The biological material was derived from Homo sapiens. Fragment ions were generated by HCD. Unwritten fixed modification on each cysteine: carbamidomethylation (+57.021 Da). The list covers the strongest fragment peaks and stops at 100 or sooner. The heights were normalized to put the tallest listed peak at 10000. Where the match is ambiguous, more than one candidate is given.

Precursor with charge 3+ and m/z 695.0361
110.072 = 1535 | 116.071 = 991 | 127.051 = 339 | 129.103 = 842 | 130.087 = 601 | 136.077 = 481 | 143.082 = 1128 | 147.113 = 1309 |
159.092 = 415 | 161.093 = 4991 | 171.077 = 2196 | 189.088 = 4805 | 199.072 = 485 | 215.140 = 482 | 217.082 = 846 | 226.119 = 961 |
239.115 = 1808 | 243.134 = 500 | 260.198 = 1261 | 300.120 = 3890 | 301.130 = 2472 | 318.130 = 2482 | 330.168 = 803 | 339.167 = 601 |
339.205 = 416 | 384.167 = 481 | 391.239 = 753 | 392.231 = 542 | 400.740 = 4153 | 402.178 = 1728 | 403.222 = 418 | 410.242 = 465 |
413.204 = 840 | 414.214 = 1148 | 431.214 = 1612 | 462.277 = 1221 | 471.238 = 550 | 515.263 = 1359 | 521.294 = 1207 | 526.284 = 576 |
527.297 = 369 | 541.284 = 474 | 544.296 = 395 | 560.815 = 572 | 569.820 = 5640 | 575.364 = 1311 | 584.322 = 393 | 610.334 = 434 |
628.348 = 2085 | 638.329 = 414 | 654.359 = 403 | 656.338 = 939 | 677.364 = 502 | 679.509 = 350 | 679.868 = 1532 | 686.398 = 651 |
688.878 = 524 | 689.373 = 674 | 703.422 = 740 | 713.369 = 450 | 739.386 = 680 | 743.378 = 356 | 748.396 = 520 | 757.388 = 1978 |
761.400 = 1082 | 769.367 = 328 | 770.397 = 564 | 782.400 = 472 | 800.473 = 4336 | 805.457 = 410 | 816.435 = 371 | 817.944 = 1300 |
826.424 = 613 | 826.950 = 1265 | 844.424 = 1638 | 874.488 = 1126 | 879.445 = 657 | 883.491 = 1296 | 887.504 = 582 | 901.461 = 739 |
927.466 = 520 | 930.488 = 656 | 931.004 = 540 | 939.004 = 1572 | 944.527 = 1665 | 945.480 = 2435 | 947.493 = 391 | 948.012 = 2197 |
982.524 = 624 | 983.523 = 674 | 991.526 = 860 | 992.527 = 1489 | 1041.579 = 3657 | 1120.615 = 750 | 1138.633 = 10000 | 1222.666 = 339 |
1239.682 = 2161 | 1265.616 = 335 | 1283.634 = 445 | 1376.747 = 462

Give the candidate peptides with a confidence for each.
TSELLYHTPPGSPQLAMLK
Conf.: secure
Lower-ranked matches: none found

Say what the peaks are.
| m/z | ion |
|---|---|
| 110.072 | immonium H |
| 129.103 | y1-H2O |
| 130.087 | y1-NH3 |
| 136.077 | immonium Y |
| 147.113 | y1 |
| 161.093 | a2 |
| 171.077 | b2-H2O |
| 189.088 | b2 |
| 199.072 | int SE-H2O |
| 215.140 | int EL-CO |
| 217.082 | int SE |
| 226.119 | int PQ |
| 239.115 | int HT |
| 243.134 | int EL |
| 260.198 | y2 |
| 300.120 | b3-H2O |
| 301.130 | int YH |
| 318.130 | b3 |
| 330.168 | int SEL |
| 339.167 | int PPGS |
| 339.205 | int PQL |
| 384.167 | int YHT-H2O |
| 391.239 | y3 |
| 392.231 | y7-NH3 2+ |
| 400.740 | y7 2+ |
| 402.178 | int YHT |
| 403.222 | a4 |
| 410.242 | int PQLA |
| 413.204 | b4-H2O |
| 414.214 | int LYH |
| 431.214 | b4 |
| 462.277 | y4 |
| 515.263 | int LYHT |
| 521.294 | y10 2+ |
| 526.284 | b5-H2O |
| 527.297 | int LLYH |
| 541.284 | int PQLAM |
| 544.296 | b5 |
| 560.815 | y11-H2O 2+ |
| 569.820 | y11 2+ |
| 575.364 | y5 |
| 679.868 | y13-H2O 2+ |
| 686.398 | y6-NH3 |
| 688.878 | y13 2+ |
| 689.373 | y13 2+ M+1 |
| 703.422 | y6 |
| 761.400 | y14-H2O 2+ |
| 800.473 | y7 |
| 817.944 | y15-H2O 2+ |
| 826.950 | y15 2+ |
| 844.424 | b7 |
| 874.488 | y16-H2O 2+ |
| 883.491 | y16 2+ |
| 887.504 | y8 |
| 927.466 | b8-H2O |
| 939.004 | y17-H2O 2+ |
| 944.527 | y9 |
| 948.012 | y17 2+ |
| 982.524 | y18-H2O 2+ |
| 991.526 | y18 2+ |
| 1041.579 | y10 |
| 1120.615 | y11-H2O |
| 1138.633 | y11 |
| 1239.682 | y12 |
| 1265.616 | b12-H2O |
| 1283.634 | b12 |
| 1376.747 | y13 |